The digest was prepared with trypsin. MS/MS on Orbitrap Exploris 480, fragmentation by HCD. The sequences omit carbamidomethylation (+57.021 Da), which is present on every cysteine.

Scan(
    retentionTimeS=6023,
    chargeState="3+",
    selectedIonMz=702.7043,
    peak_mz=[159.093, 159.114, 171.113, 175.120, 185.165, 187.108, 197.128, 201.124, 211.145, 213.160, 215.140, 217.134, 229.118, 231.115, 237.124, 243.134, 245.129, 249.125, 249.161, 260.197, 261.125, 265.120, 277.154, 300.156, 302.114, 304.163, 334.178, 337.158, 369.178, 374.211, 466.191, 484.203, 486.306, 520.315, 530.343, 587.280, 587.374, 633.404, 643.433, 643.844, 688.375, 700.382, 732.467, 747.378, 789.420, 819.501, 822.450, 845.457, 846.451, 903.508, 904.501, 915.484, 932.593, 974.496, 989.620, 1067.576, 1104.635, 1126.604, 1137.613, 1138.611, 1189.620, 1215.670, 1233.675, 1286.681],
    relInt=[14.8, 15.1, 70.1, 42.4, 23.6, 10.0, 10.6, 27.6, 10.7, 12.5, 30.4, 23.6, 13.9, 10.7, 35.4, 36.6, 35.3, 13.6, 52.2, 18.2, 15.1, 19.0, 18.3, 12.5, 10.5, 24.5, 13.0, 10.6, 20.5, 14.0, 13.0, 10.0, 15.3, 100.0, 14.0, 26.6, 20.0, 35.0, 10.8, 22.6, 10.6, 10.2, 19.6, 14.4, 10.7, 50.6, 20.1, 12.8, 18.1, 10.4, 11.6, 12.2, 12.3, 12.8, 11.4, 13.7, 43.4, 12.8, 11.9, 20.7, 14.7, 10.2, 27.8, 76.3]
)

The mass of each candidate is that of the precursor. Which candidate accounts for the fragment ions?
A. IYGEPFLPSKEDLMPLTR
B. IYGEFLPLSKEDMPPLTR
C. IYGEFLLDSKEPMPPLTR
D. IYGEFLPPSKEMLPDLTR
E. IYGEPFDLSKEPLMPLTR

Answer: A

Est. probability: 99%
Explained peaks: y1 at 175.120 | a2 at 249.161 | b2 at 277.154 | b3 at 334.178 | y4 at 486.306 | y11++ at 643.844 | y12++ at 700.382 | y14++ at 822.450 | y7 at 845.457 | y16++ at 915.484 | y8 at 974.496 | y10 at 1189.620 | y11 at 1286.681